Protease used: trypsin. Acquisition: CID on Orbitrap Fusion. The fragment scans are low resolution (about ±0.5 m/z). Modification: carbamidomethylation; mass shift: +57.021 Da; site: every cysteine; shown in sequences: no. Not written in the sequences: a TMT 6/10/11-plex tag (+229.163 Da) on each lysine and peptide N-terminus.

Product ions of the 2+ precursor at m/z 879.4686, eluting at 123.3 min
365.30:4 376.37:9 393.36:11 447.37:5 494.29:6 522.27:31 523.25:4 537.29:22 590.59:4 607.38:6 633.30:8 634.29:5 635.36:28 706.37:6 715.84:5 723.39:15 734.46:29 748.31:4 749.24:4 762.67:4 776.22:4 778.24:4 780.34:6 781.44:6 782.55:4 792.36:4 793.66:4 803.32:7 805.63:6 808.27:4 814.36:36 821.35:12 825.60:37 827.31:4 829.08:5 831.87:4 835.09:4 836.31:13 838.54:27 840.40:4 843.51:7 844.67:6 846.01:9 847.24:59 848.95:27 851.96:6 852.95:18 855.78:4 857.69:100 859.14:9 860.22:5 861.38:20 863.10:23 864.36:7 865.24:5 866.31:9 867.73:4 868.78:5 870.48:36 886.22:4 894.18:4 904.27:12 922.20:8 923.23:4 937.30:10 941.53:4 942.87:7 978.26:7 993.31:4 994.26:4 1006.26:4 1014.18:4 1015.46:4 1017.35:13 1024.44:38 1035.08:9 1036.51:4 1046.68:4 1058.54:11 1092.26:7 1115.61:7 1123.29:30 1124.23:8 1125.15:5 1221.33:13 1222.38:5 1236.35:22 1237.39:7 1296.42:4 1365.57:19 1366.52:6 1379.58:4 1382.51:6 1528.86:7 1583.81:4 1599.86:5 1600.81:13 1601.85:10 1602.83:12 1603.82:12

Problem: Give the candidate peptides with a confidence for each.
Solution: YEIVSTLGEGTFGR
Reliability: 99%

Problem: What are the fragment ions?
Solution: 365.30 -> a1; 393.36 -> b1; 494.29 -> a2; 522.27 -> b2; 523.25 -> b2 isotope; 537.29 -> y5; 607.38 -> a3; 635.36 -> b3; 723.39 -> y7; 734.46 -> b4; 803.32 -> b5-H2O; 821.35 -> b5; 836.31 -> y8; 870.48 -> precursor-H2O++; 904.27 -> b6-H2O; 922.20 -> b6; 923.23 -> b6 isotope; 937.30 -> y9; 1017.35 -> b7-H2O; 1024.44 -> y10; 1123.29 -> y11; 1124.23 -> y11 isotope; 1221.33 -> b9; 1222.38 -> b9 isotope; 1236.35 -> y12; 1237.39 -> y12 isotope; 1365.57 -> y13; 1366.52 -> y13 isotope; 1379.58 -> b11; 1583.81 -> b13

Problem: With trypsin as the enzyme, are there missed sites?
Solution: Zero.

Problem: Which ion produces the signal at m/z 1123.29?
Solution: m/z 1123.29 is identified as y11, representing the last 11 residues (VSTLGEGTFGR), charge 1+.